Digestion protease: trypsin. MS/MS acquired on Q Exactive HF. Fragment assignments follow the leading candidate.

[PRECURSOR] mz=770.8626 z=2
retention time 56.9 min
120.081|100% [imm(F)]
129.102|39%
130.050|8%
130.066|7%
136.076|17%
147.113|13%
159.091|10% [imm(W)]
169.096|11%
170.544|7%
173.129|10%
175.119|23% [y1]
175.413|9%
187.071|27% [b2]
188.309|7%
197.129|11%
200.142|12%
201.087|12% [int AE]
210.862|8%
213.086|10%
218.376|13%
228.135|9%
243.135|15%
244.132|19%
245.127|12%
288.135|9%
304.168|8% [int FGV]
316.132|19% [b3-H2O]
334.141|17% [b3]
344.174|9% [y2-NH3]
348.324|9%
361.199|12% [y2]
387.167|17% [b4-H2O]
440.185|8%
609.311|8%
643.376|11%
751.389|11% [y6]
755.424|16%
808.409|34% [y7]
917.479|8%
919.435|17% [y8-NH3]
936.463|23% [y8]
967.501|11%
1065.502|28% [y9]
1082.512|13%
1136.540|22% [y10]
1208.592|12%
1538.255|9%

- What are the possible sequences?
  EGFAAEQGSFGVWR [very high]

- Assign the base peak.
  The peak at m/z 120.081 comes from imm(F), that is, the immonium ion of phenylalanine.

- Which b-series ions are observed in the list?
  b2 and b3.